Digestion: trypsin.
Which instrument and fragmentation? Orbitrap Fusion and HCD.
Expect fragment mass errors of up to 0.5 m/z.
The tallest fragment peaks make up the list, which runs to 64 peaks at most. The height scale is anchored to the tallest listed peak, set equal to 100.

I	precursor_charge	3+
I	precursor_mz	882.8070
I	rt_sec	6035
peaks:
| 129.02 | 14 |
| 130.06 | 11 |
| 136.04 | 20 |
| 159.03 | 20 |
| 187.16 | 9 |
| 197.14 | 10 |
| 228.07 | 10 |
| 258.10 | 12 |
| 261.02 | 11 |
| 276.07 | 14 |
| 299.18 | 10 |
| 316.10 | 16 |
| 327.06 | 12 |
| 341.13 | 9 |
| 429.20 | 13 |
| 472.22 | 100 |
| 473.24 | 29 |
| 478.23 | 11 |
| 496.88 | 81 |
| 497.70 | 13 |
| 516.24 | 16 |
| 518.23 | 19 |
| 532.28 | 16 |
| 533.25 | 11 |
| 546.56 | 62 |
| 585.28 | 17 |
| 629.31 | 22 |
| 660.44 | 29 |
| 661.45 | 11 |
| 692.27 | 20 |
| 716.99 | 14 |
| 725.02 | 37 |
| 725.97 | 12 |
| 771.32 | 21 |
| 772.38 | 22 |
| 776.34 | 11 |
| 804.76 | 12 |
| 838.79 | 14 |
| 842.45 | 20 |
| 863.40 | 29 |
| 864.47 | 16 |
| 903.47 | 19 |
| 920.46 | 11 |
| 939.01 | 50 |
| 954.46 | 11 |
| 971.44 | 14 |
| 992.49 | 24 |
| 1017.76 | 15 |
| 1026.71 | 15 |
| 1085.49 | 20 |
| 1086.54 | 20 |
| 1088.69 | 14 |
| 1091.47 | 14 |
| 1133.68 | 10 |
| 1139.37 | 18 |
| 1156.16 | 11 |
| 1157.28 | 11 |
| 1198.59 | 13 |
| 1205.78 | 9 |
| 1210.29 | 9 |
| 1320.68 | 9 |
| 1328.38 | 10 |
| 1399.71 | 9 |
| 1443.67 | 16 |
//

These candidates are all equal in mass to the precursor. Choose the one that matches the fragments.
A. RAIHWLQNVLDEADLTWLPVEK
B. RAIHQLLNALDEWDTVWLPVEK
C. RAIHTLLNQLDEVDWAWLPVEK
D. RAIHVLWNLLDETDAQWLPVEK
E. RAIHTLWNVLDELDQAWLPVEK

E, i.e. RAIHTLWNVLDELDQAWLPVEK. Count the b and y ions that match: 10 for A, 13 for B, 12 for C, 11 for D and 19 for E.

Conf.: 99%
Peak identities: 472.22 [y4]; 496.88 [b8++]; 546.56 [b9++]; 725.02 [b12++]; 473.24 [y4 isotope]; 660.44 [b11++]; 992.49 [b8]; 772.38 [b13-H2O++]; 771.32 [y6]; 692.27 [b6]; 159.03 [W immonium]; 842.45 [y7]; 1085.49 [y9]; 585.28 [y5]; 1091.47 [b9]; 838.79 [b14++]; 276.07 [y2]; 129.02 [a1 or y1-H2O]; 1198.59 [y10]; 258.10 [y2-H2O]; 478.23 [b4]; 228.07 [b2]; 341.13 [b3]; 1210.29 [y20++]